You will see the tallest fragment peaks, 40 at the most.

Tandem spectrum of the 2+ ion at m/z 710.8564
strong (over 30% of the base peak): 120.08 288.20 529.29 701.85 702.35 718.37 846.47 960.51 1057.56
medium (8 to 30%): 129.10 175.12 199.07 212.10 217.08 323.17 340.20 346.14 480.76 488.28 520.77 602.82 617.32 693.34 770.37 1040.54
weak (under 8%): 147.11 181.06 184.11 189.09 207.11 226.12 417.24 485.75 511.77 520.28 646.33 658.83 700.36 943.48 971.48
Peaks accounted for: 175.12 is y(1), 288.20 is y(2), 417.24 is y(3), 488.28 is y(4), 617.32 is y(5), 718.37 is y(6), 846.47 is y(7), 960.51 is y(8), 480.76 is y(8) 2+, 1057.56 is y(9), 529.29 is y(9) 2+, 602.82 is y(10) 2+, 646.33 is y(11) 2+, 217.08 is b(2), 700.36 is y(6)-H2O, 943.48 is y(8)-NH3, 1040.54 is y(9)-NH3, 520.28 is y(9)-H2O 2+, 520.77 is y(9)-NH3 2+, 199.07 is b(2)-H2O, 346.14 is b(3)-H2O, 189.09 is a(2), 701.85 is prec-H2O 2+, 184.11 is internal PN-CO, 212.10 is internal PN, 340.20 is internal PNK, 120.08 is imm F, 702.35 is prec-H2O 2+ isotope
Interpretation: ESFPNKTEAELR, 99%
PTMs: none
Error: -0.8 ppm
Share of listed intensity explained: 91%
Bonds covered: 11 of 11
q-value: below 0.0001
Residues whose order the peaks leave open: none

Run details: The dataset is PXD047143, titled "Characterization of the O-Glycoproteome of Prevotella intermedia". Sample species: Prevotella intermedia ATCC 25611 = DSM 20706. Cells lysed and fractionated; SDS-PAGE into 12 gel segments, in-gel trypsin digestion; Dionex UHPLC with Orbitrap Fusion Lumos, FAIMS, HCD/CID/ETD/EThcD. Recorded for this sample: strain: ATCC 25611. The enzyme used for digestion was trypsin. Acquisition instrument: Orbitrap Fusion Lumos.